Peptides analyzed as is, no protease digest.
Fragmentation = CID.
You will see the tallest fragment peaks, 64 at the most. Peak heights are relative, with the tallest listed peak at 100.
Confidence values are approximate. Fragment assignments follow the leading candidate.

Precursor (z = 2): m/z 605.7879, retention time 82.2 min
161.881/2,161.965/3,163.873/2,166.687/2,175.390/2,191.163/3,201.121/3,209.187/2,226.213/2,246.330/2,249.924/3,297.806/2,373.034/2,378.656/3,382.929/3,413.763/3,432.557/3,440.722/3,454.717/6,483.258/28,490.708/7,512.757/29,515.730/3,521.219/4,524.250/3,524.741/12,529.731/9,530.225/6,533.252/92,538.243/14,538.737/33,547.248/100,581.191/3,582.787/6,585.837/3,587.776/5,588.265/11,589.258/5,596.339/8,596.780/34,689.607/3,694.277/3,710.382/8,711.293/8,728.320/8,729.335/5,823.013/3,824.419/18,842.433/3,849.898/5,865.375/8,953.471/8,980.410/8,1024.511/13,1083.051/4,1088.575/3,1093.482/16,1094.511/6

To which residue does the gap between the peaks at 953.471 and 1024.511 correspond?
The difference is 71.040, which corresponds to alanine (A), residue mass 71.037.

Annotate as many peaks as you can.
y4 = 483.26, y5 +I = 596.34, y6 +N = 710.38, y7 +N = 824.42, y8 +E = 953.47, y9 +A = 1024.51, y9++ = 512.76, b7 = 728.32, b8 +H = 865.38, b9 +D = 980.41, b9++ = 490.71, b10 +L = 1093.48, b10++ = 547.25, b7-NH3 = 711.29, b10-H2O++ = 538.24, b10-NH3++ = 538.74, prec-H2O++ = 596.78

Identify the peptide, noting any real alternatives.
GEAENNIHDLV
Assignment confidence: very high

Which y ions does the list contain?
y4, y5, y6, y7, y8 and y9.

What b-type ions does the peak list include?
b7, b8, b9 and b10.

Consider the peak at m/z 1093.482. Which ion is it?
The peak at m/z 1093.482 is assigned to b10, which represents the first 10 residues (GEAENNIHDL), charge 1+.

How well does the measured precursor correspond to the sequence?
By calculation the m/z is 605.7886, which means an error of -1.1 ppm.